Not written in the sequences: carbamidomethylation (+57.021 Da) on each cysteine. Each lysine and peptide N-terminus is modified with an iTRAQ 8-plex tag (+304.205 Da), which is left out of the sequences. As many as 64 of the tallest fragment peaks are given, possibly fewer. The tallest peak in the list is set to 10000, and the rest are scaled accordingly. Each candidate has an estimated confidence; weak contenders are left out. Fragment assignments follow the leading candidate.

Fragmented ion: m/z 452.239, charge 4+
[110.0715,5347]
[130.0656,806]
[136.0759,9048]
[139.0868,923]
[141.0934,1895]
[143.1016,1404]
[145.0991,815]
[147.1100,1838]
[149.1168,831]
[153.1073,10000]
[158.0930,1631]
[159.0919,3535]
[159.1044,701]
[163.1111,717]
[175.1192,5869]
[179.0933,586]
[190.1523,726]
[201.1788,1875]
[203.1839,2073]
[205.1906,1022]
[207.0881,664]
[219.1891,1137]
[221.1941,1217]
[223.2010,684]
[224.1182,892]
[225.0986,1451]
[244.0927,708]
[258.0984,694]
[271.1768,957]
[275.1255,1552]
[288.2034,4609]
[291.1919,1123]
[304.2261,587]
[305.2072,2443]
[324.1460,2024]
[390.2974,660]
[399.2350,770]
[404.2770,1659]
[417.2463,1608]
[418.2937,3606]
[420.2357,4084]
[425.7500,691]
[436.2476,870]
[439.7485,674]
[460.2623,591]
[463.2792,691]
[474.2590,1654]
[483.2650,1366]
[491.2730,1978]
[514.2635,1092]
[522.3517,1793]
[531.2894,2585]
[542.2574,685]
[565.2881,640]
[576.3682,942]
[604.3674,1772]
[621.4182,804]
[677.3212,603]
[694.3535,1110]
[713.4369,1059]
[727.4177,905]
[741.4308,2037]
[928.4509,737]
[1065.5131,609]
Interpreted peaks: 175.1192 (y1), 288.2034 (y2), 417.2463 (y3), 531.2894 (y4), 694.3535 (y5), 928.4509 (y7), 1065.5131 (y8), 418.2937 (b1), 604.3674 (b2), 741.4308 (b3), 439.7485 (b4++), 483.2650 (b5++), 158.0930 (y1-NH3), 271.1768 (y2-NH3), 399.2350 (y3-H2O), 514.2635 (y4-NH3), 677.3212 (y5-NH3), 474.2590 (b5-H2O++), 390.2974 (a1), 713.4369 (a3), 207.0881 (HS-H2O internal), 225.0986 (HS internal), 244.0927 (NE internal), 275.1255 (HH internal), 324.1460 (WH internal), 110.0715 (H immonium), 136.0759 (Y immonium), 159.0919 (W immonium)
Candidates:
1) IWHHSFYNELR, probability 0.99
Elemental formula: C78[13C]7H120N23[15N]O20; Calculated mass: 1804.9316 Da; Bonds covered: 10 of 10; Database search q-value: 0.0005; Neutral mass: 1804.927 Da

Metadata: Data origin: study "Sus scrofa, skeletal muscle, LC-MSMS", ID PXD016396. The sample was taken from Sus scrofa domesticus. Recorded for this sample: run type: fraction series; strain: Duroc x Landrace x Large White crossbred; material: longissimus dorsi skeletal muscle; multiplexed diets: control (1.31% lysine), lysine deficiency (0.83% lysine), lysine rescue, pooled reference; fraction: 10. For digestion, trypsin was used. Fragmentation: HCD; instrument: Orbitrap Fusion.